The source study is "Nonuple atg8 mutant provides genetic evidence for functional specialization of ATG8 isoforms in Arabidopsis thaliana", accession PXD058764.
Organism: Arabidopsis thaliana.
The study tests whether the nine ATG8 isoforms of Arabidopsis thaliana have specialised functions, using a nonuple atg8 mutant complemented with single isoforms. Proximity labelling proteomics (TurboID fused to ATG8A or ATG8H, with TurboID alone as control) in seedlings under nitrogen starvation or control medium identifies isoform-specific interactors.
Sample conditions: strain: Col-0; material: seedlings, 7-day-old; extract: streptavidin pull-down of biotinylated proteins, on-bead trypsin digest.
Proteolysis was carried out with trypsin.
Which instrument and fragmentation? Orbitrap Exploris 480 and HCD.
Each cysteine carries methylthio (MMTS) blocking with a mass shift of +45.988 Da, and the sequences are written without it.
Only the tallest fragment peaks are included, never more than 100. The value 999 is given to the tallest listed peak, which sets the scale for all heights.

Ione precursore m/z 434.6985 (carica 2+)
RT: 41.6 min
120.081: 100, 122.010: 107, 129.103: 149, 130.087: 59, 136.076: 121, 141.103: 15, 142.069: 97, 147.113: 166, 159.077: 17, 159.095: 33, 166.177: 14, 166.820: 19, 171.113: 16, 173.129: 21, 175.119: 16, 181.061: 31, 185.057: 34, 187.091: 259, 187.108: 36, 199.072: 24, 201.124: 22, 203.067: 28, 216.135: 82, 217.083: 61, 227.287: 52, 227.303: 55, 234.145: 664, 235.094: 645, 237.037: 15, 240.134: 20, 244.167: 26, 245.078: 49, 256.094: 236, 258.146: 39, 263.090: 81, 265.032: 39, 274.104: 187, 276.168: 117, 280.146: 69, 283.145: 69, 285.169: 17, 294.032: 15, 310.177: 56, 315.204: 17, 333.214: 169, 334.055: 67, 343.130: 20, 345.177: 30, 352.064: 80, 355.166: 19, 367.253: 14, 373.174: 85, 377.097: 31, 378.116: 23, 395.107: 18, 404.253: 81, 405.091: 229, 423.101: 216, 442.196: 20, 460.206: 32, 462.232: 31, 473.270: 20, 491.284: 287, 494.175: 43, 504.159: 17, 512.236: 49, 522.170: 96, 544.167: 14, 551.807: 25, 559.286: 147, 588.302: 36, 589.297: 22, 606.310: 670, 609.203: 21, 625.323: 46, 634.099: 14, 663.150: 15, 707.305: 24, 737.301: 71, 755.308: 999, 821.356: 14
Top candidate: LCDSAVSK, 99%
PTMs: only the fixed ones
Elemental formula: C34H61N9O13S2
Theoretical neutral mass: 867.3830 Da
Share of listed intensity explained: 69%
Measured neutral mass: 867.382 Da
Assignments: {"147.113": "y1", "234.145": "y2", "333.214": "y3", "404.253": "y4", "491.284": "y5", "606.310": "y6", "755.308": "y7", "263.090": "b2", "378.116": "b3", "129.103": "y1-H2O", "130.087": "y1-NH3", "216.135": "y2-H2O", "315.204": "y3-H2O", "473.270": "y5-H2O", "588.302": "y6-H2O", "737.301": "y7-H2O", "245.078": "b2-H2O", "235.094": "a2", "159.077": "int SA", "171.113": "int AV", "185.057": "int DS-H2O", "187.108": "int VS", "203.067": "int DS", "237.037": "int CD-CO", "240.134": "int SAV-H2O", "256.094": "int DSA-H2O", "258.146": "int SAV", "265.032": "int CD", "274.104": "int DSA", "334.055": "int CDS-H2O", "345.177": "int SAVS", "352.064": "int CDS", "373.174": "int DSAV", "423.101": "int CDSA"}